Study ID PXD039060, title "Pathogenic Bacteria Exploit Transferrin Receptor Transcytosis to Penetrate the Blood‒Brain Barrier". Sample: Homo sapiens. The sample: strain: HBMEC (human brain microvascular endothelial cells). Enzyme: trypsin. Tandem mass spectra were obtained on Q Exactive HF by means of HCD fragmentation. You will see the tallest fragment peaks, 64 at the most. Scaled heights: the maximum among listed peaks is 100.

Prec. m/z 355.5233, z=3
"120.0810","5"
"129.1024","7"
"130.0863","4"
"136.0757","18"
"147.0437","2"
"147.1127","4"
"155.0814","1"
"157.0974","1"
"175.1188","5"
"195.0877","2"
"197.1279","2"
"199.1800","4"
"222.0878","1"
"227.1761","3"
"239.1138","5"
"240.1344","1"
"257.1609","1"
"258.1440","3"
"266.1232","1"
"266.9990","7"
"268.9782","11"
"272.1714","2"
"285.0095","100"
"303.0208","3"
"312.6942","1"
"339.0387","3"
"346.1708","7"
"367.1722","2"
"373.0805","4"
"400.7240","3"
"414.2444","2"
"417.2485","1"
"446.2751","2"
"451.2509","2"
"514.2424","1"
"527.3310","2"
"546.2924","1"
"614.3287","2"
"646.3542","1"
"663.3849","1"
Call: YTHQFLQK (prob. 99%)
Elemental formula: C50H73N13O13
Error: +2.8 ppm
Explained intensity: 21%
Backbone bonds with an ion: 4 of 7
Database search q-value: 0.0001
Organism: Homo sapiens
Neutral mass: 1063.548 Da
Peak labels:
"120.0810","5" imm. F
"129.1024","7" y1-H2O
"130.0863","4" y1-NH3
"136.0757","18" imm. Y
"147.0437","2" n/a
"147.1127","4" y1
"155.0814","1" n/a
"157.0974","1" n/a
"175.1188","5" n/a
"195.0877","2" n/a
"197.1279","2" n/a
"199.1800","4" n/a
"222.0878","1" n/a
"227.1761","3" n/a
"239.1138","5" n/a
"240.1344","1" n/a
"257.1609","1" y2-H2O
"258.1440","3" y2-NH3
"266.1232","1" n/a
"266.9990","7" n/a
"268.9782","11" n/a
"272.1714","2" n/a
"285.0095","100" n/a
"303.0208","3" n/a
"312.6942","1" n/a
"339.0387","3" n/a
"346.1708","7" n/a
"367.1722","2" n/a
"373.0805","4" n/a
"400.7240","3" y6++
"414.2444","2" n/a
"417.2485","1" n/a
"446.2751","2" n/a
"451.2509","2" y7++
"514.2424","1" n/a
"527.3310","2" n/a
"546.2924","1" n/a
"614.3287","2" n/a
"646.3542","1" y5-NH3
"663.3849","1" y5